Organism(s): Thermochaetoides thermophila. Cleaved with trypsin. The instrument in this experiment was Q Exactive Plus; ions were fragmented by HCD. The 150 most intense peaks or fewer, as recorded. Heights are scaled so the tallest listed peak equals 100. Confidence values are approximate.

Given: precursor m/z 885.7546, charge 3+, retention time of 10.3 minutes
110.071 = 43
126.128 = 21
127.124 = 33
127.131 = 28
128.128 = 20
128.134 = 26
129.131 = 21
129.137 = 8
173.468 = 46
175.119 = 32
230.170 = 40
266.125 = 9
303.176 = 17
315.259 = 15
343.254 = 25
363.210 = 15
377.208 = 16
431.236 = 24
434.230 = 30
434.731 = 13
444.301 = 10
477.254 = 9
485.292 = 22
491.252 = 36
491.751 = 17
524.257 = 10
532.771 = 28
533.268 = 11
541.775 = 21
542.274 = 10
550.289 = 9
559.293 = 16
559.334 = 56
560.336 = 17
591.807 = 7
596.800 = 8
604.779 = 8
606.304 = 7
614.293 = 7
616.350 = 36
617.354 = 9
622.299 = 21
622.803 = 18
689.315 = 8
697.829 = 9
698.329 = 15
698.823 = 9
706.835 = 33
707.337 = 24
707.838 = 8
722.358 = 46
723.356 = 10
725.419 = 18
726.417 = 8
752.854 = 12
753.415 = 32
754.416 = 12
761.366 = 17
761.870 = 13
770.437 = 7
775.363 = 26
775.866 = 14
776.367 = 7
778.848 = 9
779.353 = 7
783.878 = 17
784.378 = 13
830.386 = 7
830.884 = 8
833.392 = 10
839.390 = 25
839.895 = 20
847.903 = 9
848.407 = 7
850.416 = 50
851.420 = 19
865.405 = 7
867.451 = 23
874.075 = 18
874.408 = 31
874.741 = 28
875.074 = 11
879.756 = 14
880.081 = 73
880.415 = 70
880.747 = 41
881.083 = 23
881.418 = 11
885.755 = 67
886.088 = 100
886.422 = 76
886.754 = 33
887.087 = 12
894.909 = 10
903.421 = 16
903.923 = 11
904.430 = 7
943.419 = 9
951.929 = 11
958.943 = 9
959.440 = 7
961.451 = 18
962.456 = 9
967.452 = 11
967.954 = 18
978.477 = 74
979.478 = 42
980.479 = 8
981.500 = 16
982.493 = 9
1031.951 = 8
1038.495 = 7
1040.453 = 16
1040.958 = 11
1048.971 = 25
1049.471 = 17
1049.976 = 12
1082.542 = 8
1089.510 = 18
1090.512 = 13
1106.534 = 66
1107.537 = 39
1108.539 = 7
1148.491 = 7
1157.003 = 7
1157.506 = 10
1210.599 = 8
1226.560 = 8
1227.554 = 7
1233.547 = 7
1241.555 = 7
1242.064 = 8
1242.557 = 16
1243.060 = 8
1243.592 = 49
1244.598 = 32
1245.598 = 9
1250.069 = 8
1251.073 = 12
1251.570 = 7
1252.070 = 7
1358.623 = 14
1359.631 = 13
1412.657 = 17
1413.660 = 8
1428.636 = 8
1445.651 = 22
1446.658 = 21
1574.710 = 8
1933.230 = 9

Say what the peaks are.
m/z 886.09: p^3 13C
m/z 886.42: p^3 13C2
m/z 978.48: y7
m/z 880.08: p-NH3^3
m/z 880.42: p-NH3^3 13C
m/z 885.76: p^3
m/z 1106.53: y8
m/z 559.33: b3
m/z 850.42: y6
m/z 1243.59: y9
m/z 722.36: y5
m/z 110.07: imm H
m/z 979.48: y7 13C
m/z 880.75: p-NH3^3 13C2
m/z 230.17: tag ion
m/z 1107.54: y8 13C
m/z 491.25: b7^2
m/z 616.35: b4
m/z 127.12: tag reporter
m/z 886.75: p^3 13C3
m/z 706.84: b11^2
m/z 1244.60: y9 13C
m/z 753.42: b5
m/z 175.12: y1
m/z 434.23: b6^2
m/z 532.77: b8-H2O^2
m/z 127.13: tag reporter
m/z 128.13: tag reporter
m/z 775.36: b12^2
m/z 839.39: b13^2
m/z 343.25: b1
m/z 431.24: y3
m/z 707.34: b11^2 13C
m/z 867.45: b6
m/z 881.08: p-NH3^3 13C3
m/z 1445.65: y11
m/z 622.30: y9^2
m/z 1446.66: y11 13C
m/z 129.13: tag reporter
m/z 126.13: tag reporter
m/z 541.78: b8^2
m/z 128.13: tag reporter
m/z 839.90: b13^2 13C
m/z 851.42: y6 13C
m/z 725.42: a5
m/z 967.95: b15^2 13C
m/z 961.45: y7-NH3
m/z 1089.51: y8-NH3
m/z 622.80: y9^2 13C
m/z 560.34: b3 13C
m/z 303.18: y2
m/z 491.75: b7^2 13C
m/z 1412.66: b11
m/z 559.29: y4
m/z 903.42: b14^2
m/z 377.21: b5^2
m/z 981.50: b7
m/z 315.26: a1
m/z 698.33: b11-H2O^2 13C
m/z 775.87: b12^2 13C
m/z 1358.62: y10
m/z 879.76: p-H2O^3
m/z 1359.63: y10 13C
m/z 1090.51: y8-NH3 13C
m/z 434.73: b6^2 13C
m/z 754.42: b5 13C
m/z 533.27: b8-H2O^2 13C
m/z 967.45: b15^2
m/z 903.92: b14^2 13C
m/z 951.93: y15^2
m/z 894.91: y14^2
m/z 444.30: b2
m/z 542.27: b8^2 13C
m/z 1157.51: y19^2 13C
m/z 833.39: y6-NH3
m/z 723.36: y5 13C
m/z 697.83: b11-H2O^2
m/z 958.94: b15-NH3^2
m/z 617.35: b4 13C
m/z 1245.60: y9 13C2
m/z 778.85: y12-NH3^2
m/z 266.13: HQ internal
m/z 962.46: y7-NH3 13C
m/z 943.42: y15-NH3^2
m/z 1413.66: b11 13C
m/z 596.80: b9-H2O^2
m/z 707.84: b11^2 13C2
m/z 129.14: tag reporter
m/z 1210.60: b9
m/z 1226.56: y9-NH3
m/z 726.42: a5 13C
m/z 980.48: y7 13C2
m/z 1428.64: y11-NH3
m/z 830.88: b13-H2O^2 13C
m/z 1082.54: b8
m/z 1108.54: y8 13C2
m/z 779.35: y12-NH3^2 13C
m/z 1227.55: y9-NH3 13C
m/z 1157.00: y19^2
m/z 904.43: b14^2 13C2
m/z 959.44: b15-NH3^2 13C
m/z 830.39: b13-H2O^2
m/z 776.37: b12^2 13C2
m/z 1148.49: y19-NH3^2

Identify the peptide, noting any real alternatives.
(tmt)-ITDGHNNTQSDHQQQYQQQR (0.99)

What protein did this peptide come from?
F-box domain-containing protein (CTHT_0006740, G0RYH8, Chaetomium thermophilum), residues 88 to 107.

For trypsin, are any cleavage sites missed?
No missed cleavages.

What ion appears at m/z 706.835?
The peak at m/z 706.835 comes from b11^2, that is, the first 11 residues (ITDGHNNTQSD), charge 2+.

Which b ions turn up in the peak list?
b1, b2, b3, b4, b5, b6, b7, b8, b9, b11, b12, b13, b14 and b15.